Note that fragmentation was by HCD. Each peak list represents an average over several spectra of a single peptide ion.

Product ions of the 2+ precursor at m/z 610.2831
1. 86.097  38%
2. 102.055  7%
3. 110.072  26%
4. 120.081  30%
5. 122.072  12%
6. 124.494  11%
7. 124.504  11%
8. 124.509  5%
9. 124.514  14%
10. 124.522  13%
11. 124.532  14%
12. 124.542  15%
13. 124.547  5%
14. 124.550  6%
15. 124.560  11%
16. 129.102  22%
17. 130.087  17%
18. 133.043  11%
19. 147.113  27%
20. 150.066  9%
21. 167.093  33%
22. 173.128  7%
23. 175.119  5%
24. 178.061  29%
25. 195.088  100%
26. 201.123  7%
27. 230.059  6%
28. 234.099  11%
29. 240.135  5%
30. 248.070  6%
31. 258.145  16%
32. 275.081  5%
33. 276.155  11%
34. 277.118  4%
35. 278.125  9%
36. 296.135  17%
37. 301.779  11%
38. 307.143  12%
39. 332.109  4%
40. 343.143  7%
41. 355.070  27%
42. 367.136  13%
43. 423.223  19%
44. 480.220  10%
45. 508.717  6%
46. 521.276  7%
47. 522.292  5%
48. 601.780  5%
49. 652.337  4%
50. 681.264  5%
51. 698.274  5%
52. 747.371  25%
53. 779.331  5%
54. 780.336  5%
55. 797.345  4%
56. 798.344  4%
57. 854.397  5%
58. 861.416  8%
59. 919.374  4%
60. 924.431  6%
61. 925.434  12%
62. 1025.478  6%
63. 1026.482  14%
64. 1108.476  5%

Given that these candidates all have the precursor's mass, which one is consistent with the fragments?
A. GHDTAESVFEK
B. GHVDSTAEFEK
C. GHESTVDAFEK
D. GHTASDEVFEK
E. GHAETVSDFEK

The peptide is GHTASDEVFEK (D). Matching b and y ions: 8 for A, 6 for B, 6 for C, 10 for D and 6 for E.

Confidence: high, 99%
Marked peaks: 195.088 -> b2, 167.093 -> a2, 120.081 -> F immonium, 147.113 -> y1, 110.072 -> H immonium, 129.102 -> y1-H2O, 423.223 -> y3, 296.135 -> b3, 130.087 -> y1-NH3, 258.145 -> y2-H2O, 276.155 -> y2, 278.125 -> b3-H2O, 102.055 -> E immonium, 924.431 -> y8, 1025.478 -> y9, 522.292 -> y4, 698.274 -> b7, 779.331 -> b8-H2O, 798.344 -> b8 isotope, 797.345 -> b8, 277.118 -> internal FE, 332.109 -> internal SDE